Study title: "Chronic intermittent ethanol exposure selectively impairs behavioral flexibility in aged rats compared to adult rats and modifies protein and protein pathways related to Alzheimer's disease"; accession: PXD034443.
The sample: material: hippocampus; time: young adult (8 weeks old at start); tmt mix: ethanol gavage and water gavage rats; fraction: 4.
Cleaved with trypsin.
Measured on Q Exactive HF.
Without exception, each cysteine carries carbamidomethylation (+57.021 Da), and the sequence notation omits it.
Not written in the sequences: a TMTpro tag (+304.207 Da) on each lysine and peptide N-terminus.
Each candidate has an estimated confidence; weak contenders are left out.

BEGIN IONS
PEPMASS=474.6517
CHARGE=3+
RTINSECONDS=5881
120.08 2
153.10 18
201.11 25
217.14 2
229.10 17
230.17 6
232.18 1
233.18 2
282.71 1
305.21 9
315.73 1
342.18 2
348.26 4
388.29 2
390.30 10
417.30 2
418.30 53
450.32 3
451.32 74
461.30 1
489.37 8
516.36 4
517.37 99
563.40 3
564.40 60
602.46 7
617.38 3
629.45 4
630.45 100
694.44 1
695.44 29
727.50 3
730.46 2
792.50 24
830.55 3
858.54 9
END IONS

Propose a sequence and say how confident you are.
{"LVLPMIK": "secure"}

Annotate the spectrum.
630.45 (b3); 517.37 (b2); 451.32 (y1); 564.40 (y2); 418.30 (b1); 695.44 (y3); 201.11 (internal PM-CO); 792.50 (y4); 229.10 (internal PM); 390.30 (a1); 858.54 (b5); 305.21 (tag ion); 489.37 (a2); 602.46 (a3); 830.55 (a5); 727.50 (b4); 342.18 (internal LPM); 282.71 (y2^2)

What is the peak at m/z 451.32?
At m/z 451.32 the ion is y1, which denotes the last residue (K), charge 1+.

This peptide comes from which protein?
Importin 5 (Ipo5, A0ABK0LAL4), residues 499 to 505 (not unique: other genes encoding it, 1).

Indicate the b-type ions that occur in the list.
b1, b2, b3, b4 and b5.

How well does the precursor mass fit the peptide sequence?
Error in ppm: -0.3 (calculated m/z 474.6518).